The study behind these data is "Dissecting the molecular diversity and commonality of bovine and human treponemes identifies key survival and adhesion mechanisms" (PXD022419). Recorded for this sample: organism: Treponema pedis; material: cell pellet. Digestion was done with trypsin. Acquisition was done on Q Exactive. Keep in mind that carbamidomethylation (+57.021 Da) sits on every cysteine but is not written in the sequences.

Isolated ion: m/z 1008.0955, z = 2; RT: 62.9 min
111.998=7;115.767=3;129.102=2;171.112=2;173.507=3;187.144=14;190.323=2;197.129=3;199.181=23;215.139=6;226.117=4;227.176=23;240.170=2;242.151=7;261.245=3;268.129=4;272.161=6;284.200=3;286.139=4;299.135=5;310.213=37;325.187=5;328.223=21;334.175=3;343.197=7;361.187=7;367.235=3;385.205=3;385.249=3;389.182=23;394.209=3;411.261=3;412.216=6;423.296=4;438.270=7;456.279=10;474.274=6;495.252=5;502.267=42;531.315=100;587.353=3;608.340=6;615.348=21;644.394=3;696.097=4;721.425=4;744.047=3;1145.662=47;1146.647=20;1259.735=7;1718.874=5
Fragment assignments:
129.102 y1-H2O
171.112 int IG
187.144 int IT-CO
197.129 int IT-H2O
199.181 a2
215.139 int IT
226.117 int PAG
227.176 b2
242.151 int IGA
268.129 int PST-H2O
272.161 int TIG
286.139 int PST
310.213 b3-H2O
328.223 b3
334.175 int GYI
343.197 int TIGA
389.182 int PAGY
411.261 int IIPS
423.296 b4-H2O
502.267 int PAGYI
531.315 y5
615.348 int PAGYII
644.394 y6
1145.662 y11
Match: IITIGASTIPAGYIIPSTVK (90%)
Molecular formula: C94H159N21O27 | Precursor error: +2.5 ppm | Share of listed intensity explained: 75% | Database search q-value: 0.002 | Source protein: LysR family transcriptional regulator (TPE_1556, S6A434) | Neutral mass: 2014.176 Da | Order not fixed by the main ion series: I4-I9, P10-I14, P16-K20